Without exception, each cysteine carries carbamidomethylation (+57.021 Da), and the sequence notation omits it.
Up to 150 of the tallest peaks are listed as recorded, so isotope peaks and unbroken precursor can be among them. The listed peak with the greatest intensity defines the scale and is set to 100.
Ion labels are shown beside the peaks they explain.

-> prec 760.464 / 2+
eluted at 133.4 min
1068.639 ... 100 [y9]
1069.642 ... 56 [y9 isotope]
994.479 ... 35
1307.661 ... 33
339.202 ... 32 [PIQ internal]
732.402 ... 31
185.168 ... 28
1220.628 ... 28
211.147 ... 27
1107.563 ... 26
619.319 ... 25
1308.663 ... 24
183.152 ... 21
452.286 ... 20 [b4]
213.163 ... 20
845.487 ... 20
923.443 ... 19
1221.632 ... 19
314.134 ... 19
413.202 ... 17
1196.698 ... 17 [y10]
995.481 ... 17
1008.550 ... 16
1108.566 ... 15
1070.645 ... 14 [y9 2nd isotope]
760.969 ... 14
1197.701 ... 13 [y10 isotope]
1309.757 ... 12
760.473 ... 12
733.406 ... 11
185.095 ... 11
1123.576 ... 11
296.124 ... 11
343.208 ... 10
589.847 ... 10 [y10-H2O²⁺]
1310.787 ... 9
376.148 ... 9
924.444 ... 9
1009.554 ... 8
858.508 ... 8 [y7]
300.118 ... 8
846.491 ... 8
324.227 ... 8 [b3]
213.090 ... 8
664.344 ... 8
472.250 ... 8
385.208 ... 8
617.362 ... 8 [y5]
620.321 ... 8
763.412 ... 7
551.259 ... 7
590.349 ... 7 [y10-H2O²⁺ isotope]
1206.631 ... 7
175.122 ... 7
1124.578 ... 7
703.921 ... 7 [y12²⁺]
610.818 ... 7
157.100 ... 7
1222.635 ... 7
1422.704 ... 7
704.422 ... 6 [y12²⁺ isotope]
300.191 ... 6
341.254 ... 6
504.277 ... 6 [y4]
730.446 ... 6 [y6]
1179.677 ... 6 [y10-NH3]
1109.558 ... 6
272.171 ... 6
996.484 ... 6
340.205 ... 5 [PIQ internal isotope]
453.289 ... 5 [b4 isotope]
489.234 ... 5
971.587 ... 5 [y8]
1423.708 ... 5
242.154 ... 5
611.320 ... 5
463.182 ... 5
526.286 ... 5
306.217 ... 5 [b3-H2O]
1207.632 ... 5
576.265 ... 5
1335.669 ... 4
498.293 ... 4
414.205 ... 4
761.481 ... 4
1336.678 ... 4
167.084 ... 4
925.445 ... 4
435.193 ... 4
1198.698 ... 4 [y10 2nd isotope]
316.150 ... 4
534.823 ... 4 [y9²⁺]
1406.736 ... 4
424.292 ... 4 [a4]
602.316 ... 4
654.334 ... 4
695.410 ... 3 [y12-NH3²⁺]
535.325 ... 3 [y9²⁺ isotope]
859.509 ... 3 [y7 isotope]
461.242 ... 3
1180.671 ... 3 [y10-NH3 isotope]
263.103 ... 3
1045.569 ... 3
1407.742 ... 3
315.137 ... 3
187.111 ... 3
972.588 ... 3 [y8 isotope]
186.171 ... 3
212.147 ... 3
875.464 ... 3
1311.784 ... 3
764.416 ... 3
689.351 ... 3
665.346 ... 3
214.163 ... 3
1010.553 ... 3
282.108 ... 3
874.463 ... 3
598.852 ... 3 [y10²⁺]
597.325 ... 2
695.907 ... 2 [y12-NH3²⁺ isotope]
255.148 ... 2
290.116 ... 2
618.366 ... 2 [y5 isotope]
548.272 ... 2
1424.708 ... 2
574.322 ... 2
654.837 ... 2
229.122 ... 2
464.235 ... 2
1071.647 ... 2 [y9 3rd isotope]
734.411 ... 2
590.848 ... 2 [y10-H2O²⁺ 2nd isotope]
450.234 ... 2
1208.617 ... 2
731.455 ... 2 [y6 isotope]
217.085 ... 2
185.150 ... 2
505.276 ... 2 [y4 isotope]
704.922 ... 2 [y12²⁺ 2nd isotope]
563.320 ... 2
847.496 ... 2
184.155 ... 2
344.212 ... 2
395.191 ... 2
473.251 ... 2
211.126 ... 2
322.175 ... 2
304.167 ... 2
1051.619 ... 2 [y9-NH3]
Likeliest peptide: LPIQPIQIISIER
Match confidence: 0.99
Mods: none; Elemental formula: C70H122N18O19; Share of listed intensity explained: 30%; Bonds covered: 8 of 12; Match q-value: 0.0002; Protein match: Uncharacterized protein aq_1525 (aq_1525, O67485); Protein positions: 22-34; Protein's organism: Aquifex aeolicus; Residues the ladder does not order: P2-I3, S10-R13
Probable co-eluting peptide: IVSPDYLLFEAPR [z=2] - y2 272.171, b3 300.191, y3 343.208, y4 472.250, y5 619.319, y6 732.402, y7 845.487, y8 1008.550, y9 1123.576, y10 1220.628, y11 1307.661, y12 1406.736

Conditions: The sample derives from Aquifex aeolicus. Sample conditions: strain: VF5; material: cells; medium: SME mineral medium with thiosulfate under H2/CO2; time: late exponential phase; extract: total protein extract (5% SDS), S-Trap digestion. Proteins were digested with trypsin. Fragmentation by HCD; spectra measured on Q Exactive.